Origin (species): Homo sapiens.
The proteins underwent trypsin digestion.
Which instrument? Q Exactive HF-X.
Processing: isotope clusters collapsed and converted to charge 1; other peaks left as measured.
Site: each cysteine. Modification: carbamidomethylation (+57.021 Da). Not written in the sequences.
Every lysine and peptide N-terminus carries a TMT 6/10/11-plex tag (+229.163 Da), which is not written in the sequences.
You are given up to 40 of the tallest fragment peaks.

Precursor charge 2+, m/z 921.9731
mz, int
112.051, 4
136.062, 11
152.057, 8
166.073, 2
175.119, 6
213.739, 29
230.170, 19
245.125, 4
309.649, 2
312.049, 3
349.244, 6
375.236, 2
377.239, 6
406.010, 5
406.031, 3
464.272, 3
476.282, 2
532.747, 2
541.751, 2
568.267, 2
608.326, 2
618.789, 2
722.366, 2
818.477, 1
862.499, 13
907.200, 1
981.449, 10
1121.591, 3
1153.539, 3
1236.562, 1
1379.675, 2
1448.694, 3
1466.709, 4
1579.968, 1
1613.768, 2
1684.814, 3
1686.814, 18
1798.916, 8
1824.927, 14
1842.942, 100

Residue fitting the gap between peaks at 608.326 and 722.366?
Between the peaks lies a gap of 114.040, matching asparagine (N), for which the residue mass is 114.043.

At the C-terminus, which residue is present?
R (arginine).

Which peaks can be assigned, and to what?
precursor 1842.94
cleaved tag 230.17
y(8) 862.50
b(8) 981.45
y(1) 175.12
b(1) 377.24
a(1) 349.24
y(15) 1466.71
y(2)-17 245.13
b(2) 464.27
y(11) 1121.59
y(15)-18 1448.69
b(10) 1153.54
y(14) 1379.68
y(4) 476.28
y(3) 375.24
b(4) 608.33
b(5) 722.37
b(11)-18 1236.56

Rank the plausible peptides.
FSGSNSGN[Deamidated]TATLTISR
Confidence: 98%

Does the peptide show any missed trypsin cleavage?
There are none.